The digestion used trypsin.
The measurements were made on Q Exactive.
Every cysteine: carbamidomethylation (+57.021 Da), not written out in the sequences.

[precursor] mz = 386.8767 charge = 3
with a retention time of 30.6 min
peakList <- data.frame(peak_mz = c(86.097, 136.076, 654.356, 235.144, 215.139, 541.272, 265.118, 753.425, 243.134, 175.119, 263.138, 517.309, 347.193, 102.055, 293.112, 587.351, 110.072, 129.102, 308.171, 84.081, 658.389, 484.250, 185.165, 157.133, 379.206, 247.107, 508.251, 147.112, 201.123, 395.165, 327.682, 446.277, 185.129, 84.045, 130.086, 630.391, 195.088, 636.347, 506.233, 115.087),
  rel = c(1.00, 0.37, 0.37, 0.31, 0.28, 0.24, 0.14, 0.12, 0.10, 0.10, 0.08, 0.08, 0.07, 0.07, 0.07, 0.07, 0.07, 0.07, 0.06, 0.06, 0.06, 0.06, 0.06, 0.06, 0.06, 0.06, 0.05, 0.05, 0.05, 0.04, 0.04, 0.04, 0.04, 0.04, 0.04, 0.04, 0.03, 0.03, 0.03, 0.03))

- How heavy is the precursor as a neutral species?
  Taking the proton mass 1.00728 off the m/z and then multiplying by 3 gives 1157.608 Da.

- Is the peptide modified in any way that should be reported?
  No, there is none to report.

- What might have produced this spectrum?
  LEYVIGHAEK 99%

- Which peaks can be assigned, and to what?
  86.10: imm. L/I, 136.08: imm. Y, 654.36: y6+, 235.14: internal YV-CO, 215.14: a2+, 541.27: y5+, 265.12: internal EY-CO, 753.43: y7+, 243.13: b2+, 263.14: internal YV, 347.19: y3+, 102.06: imm. E, 293.11: internal EY, 110.07: imm. H, 129.10: y1-H2O+, 308.17: internal IGH, 84.08: imm. K-NH3, 484.25: y4+, 379.21: internal IGHA, 147.11: y1+, 395.17: internal GHAE, 327.68: y6++, 84.05: imm. E-H2O, 130.09: y1-NH3+, 195.09: internal GH, 636.35: y6-H2O+